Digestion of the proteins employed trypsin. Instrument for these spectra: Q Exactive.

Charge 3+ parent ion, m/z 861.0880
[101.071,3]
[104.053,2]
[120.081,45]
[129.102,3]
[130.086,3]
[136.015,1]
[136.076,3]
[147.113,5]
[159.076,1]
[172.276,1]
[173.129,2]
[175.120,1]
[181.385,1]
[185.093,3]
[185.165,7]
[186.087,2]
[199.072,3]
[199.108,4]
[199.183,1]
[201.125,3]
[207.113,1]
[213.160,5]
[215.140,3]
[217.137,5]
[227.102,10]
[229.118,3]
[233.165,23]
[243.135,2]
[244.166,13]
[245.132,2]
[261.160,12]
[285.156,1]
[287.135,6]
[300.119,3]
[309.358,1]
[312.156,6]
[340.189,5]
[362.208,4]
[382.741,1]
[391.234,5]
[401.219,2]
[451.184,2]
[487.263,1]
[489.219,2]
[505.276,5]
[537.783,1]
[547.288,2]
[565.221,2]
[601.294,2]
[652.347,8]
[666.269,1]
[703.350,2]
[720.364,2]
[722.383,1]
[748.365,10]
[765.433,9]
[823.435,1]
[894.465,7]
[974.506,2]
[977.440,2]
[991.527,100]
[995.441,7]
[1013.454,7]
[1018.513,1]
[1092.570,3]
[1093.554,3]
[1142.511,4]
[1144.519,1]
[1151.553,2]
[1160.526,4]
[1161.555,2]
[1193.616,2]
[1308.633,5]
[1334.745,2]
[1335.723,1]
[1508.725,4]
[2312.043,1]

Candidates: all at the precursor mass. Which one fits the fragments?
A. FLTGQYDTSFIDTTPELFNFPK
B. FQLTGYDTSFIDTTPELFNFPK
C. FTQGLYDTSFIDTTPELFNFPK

Candidate A. Compare the matched b and y ions: 16 for A, 14 for B and 14 for C.

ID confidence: 0.99
Annotation: {"Imm-Q": 101.071, "Imm-F": 120.081, "y_1-H2O+": 129.102, "y_1-NH3+": 130.086, "Imm-Y": 136.076, "y_1+": 147.113, "int. TG": 159.076, "int. GQ": 186.087, "int. TP": 199.108, "int. ID-CO": 201.125, "int. LT": 215.140, "int. PE": 227.102, "int. ID": 229.118, "a_2+": 233.165, "int. EL": 243.135, "y_2+": 244.166, "b_2+": 261.160, "int. TGQ": 287.135, "int. PEL": 340.189, "b_3+": 362.208, "y_3+": 391.234, "b_4-H2O+": 401.219, "int. DTSF": 451.184, "y_8-H2O++": 487.263, "y_4+": 505.276, "y_9-H2O++": 537.783, "b_5+": 547.288, "int. PELFN": 601.294, "y_5+": 652.347, "int. PELFNF": 748.365, "y_6+": 765.433, "y_7+": 894.465, "y_8-NH3+": 974.506, "y_8+": 991.527, "b_9-H2O+": 995.441, "b_9+": 1013.454, "y_9+": 1092.570, "b_10-H2O+": 1142.511, "b_10+": 1160.526, "y_10+": 1193.616, "y_11+": 1308.633}